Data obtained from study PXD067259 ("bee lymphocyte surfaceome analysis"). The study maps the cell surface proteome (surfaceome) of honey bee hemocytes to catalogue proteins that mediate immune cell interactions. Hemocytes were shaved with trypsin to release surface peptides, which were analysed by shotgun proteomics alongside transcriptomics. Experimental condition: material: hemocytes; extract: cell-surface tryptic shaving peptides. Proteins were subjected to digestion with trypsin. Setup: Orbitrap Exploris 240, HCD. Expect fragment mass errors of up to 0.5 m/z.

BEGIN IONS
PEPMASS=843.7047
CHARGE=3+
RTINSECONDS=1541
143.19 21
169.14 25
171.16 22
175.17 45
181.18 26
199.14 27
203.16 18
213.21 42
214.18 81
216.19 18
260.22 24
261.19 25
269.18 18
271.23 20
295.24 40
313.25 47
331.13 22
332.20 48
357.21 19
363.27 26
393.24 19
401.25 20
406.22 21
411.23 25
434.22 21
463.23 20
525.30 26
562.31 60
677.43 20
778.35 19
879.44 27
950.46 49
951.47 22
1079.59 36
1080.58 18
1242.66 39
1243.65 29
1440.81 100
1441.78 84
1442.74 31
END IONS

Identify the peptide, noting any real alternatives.
AAAMGYPDPTNPTYEATTDSYHR
Est. probability: 0.99
Could also be: none

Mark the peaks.
1440.81 is y12; 1441.78 is y12 isotope; 214.18 is b3; 562.31 is y4; 950.46 is y8; 175.17 is y1; 295.24 is y2-NH3; 1242.66 is y10; 1079.59 is y9; 1243.65 is y10 isotope; 879.44 is y7; 951.47 is y8 isotope; 143.19 is b2; 677.43 is y5; 778.35 is y6; 1080.58 is y9 isotope

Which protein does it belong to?
Proline dehydrogenase (LOC411808, A0A7M7GPW1), residues 460 to 482.

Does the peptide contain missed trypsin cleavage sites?
None.

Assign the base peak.
m/z 1440.81 corresponds to y12, i.e. the last 12 residues (PTYEATTDSYHR), charge 1+.

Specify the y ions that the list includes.
y1, y4, y5, y6, y7, y8, y9, y10 and y12.